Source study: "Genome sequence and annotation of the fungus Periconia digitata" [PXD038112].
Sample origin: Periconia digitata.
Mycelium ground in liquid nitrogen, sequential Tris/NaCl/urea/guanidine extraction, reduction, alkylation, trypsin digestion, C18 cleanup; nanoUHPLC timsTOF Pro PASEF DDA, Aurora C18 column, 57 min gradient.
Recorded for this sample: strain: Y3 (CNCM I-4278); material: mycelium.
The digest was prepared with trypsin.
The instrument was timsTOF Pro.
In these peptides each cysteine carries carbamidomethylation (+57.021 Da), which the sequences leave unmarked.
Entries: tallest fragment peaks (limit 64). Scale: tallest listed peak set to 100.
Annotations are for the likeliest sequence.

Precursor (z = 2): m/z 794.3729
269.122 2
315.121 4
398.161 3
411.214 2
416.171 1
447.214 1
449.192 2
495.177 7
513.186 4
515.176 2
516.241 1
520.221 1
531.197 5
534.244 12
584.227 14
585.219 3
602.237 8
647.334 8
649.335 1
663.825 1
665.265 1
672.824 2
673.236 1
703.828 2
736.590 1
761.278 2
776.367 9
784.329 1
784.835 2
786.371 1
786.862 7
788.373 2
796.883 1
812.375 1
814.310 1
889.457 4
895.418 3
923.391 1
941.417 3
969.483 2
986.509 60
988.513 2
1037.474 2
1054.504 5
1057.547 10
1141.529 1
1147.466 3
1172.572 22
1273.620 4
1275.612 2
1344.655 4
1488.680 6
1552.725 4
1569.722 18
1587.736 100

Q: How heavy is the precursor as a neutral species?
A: 1586.731 Da, from (m/z − 1.00728) × 2.

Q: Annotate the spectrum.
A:
ion	m/z
y4	447.214
y5 +S	534.244
y6 +I	647.334
y7 +E	776.367
y8 +L	889.457
y9 +P	986.509
y10 +A	1057.547
y11 +D	1172.572
y12 +T	1273.620
y13 +A	1344.655
y13^2	672.824
b4	416.171
b5 +D	531.197
b6 +A	602.237
b8 +PL	812.375
b9 +E	941.417
b10 +I	1054.504
b11 +S	1141.529
y5-18	516.241
y9-17	969.483
y13-18^2	663.825
b4-18	398.161
b5-18	513.186
b6-18	584.227
b6-17	585.219
b9-18	923.391
b10-17	1037.474
precursor	1587.736

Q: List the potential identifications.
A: ENATDAPLEISEGNK (99%)

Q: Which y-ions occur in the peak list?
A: y4, y5, y6, y7, y8, y9, y10, y11, y12 and y13.

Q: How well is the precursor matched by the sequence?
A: The theoretical value, m/z 794.3785, yields a relative error of -7.0 ppm.

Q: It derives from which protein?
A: Eukaryotic translation initiation factor 3 subunit D (PDIGIT_LOCUS5193, A0A9W4UB76), residues 364 to 378.

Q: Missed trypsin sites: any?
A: None present.